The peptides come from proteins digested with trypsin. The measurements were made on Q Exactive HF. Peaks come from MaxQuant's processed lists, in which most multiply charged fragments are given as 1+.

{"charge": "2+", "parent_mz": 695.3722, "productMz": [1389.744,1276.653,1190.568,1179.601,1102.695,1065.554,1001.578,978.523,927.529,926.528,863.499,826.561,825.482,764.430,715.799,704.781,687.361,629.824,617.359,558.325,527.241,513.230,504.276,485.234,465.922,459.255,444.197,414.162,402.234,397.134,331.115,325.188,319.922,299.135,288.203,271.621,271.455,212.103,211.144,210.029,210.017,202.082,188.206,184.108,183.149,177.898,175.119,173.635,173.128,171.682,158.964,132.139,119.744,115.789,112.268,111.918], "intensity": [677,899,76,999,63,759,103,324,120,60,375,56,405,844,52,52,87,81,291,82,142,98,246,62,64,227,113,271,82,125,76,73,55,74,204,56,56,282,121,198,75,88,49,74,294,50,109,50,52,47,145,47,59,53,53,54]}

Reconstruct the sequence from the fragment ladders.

Precursor m/z 695.3722 at 2+ works out to 1388.730 Da neutral mass.

Take water plus a proton (19.018) as the start and read the y series from the C-terminus:
y1 175.119: +156.101 = R
y2 288.203: +113.084 = L/I
y4 504.276: +216.073 = possibly D + T, or E + S (order not shown)
y5 617.359: +113.083 = L/I
y6 764.430: +147.071 = F
y7 863.499: +99.069 = V
y8 978.523: +115.024 = D
y9 1065.554: +87.031 = S
y10 1179.601: +114.047 = N
y11 1276.653: +97.052 = P
Difference between MH+ and the last y ion: 113.08 = L/I

b series, reading in from the N-terminus, initial value a proton (1.007):
b2 211.144: +210.137 = possibly L/I + P (order not shown)
b3 325.188: +114.044 = N
b5 527.241: +202.053 = possibly D + S (order not shown)

The steps fix LPNSDVFL(216.073 Da)LR, where a mass stands for residues that they leave open. L stands for leucine or isoleucine, which have the same mass.

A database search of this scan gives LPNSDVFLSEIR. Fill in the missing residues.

216.073 Da is SE, whose residues add up to 216.075.
Calculated mass 1388.730 Da; observed 1388.730 Da.

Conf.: confident, 99%
Ion assignments:
175.119 → y1
183.149 → a2
184.108 → internal PN-CO
202.082 → internal NS
211.144 → b2
212.103 → internal PN
288.203 → y2
299.135 → internal PNS
325.188 → b3
414.162 → internal PNSD
504.276 → y4
513.230 → internal PNSDV
527.241 → b5
617.359 → y5
629.824 → y11-H2O++
764.430 → y6
863.499 → y7
978.523 → y8
1065.554 → y9
1179.601 → y10
1276.653 → y11
1389.744 → prec